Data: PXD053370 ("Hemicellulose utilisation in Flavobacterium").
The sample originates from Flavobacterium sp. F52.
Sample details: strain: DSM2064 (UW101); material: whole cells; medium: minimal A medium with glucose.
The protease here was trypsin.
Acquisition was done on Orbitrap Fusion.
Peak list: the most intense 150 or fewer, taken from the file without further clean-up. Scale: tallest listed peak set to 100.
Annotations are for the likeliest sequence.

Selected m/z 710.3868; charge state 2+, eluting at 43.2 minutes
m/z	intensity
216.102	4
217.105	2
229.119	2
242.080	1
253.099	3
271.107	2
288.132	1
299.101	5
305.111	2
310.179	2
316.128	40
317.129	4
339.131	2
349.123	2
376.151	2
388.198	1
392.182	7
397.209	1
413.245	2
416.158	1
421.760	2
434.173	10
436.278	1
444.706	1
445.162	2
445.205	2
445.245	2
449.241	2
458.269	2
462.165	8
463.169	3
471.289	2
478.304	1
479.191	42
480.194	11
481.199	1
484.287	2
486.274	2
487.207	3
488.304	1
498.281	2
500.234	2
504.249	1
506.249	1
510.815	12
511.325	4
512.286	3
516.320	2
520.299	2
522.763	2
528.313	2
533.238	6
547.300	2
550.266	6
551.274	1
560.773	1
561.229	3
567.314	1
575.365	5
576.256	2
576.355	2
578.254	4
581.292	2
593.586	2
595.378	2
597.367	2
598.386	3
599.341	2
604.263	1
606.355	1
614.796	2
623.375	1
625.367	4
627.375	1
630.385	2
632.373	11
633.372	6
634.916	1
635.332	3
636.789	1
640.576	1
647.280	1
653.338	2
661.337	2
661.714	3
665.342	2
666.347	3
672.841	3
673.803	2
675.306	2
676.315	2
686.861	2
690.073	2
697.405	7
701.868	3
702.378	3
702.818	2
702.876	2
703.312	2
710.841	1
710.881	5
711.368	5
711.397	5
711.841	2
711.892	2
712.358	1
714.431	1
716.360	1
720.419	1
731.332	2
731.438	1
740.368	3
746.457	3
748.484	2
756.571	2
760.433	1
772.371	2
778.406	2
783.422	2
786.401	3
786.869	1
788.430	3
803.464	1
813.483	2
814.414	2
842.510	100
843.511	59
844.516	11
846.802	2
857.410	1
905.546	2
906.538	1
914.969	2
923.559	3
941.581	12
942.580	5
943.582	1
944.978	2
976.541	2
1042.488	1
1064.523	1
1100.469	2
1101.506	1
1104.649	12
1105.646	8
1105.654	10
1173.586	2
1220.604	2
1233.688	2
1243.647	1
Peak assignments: 478.304 -> y4; 575.365 -> y5; 632.373 -> y6; 842.510 -> y8; 421.760 -> y8++; 941.581 -> y9; 471.289 -> y9++; 1104.649 -> y10; 1233.688 -> y11; 316.128 -> b2; 479.191 -> b3; 578.254 -> b4; 675.306 -> b5; 413.245 -> y8-NH3++; 288.132 -> a2; 550.266 -> a4; 701.868 -> precursor-NH3++; 392.182 -> internal-EYV; 512.286 -> internal-PLGPF; 625.367 -> internal-PLGPFL; 317.129 -> b2 13C; 480.194 -> b3 13C; 481.199 -> b3 13C2; 551.274 -> a4 13C; 633.372 -> y6 13C; 843.511 -> y8 13C; 844.516 -> y8 13C2; 942.580 -> y9 13C; 943.582 -> y9 13C2; 1105.646 -> y10 13C; 1105.654 -> y10 13C
Putative peptide: WEYVPLGPFLAK (confidence 0.99)
Mods: none
Theoretical neutral mass: 1418.7598 Da
Precursor mass error: -0.5 ppm
Matched intensity: 59%
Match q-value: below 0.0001
Order not fixed by the main ion series: F9-K12